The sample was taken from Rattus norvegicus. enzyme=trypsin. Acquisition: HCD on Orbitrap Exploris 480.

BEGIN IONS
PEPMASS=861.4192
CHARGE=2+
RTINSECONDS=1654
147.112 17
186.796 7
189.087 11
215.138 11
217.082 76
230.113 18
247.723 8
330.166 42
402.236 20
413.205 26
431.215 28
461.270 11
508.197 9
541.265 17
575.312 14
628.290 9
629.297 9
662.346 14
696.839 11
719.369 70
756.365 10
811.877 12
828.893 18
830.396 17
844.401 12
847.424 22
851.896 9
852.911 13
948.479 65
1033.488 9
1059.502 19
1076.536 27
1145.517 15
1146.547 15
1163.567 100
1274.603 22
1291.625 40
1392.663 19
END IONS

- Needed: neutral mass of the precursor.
  First m/z − 1.00728, then × 2: 1720.824 Da.

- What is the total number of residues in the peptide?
  It contains 16 residues.

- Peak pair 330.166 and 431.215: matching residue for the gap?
  Observed difference: 101.049. Matching residue: threonine (T). Residue mass: 101.048.

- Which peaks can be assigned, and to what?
  147.11 y1
461.27 y4
575.31 y5
662.35 y6
719.37 y7
847.42 y8
948.48 y9
1076.54 y10
1163.57 y11
1291.63 y12
1392.66 y13
696.84 y13 2+
217.08 b2
330.17 b3
431.22 b4
830.40 y8-NH3
1059.50 y10-NH3
1146.55 y11-NH3
1274.60 y12-NH3
413.21 b4-H2O
541.27 b5-H2O
628.29 b6-H2O
189.09 a2
852.91 p-NH3 2+
215.14 int LT
230.11 int TQ

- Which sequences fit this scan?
  - SELTQSQTQGSNSNLK [99%]

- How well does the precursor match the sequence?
  Calculation gives m/z 861.4187, hence an error of +0.6 ppm.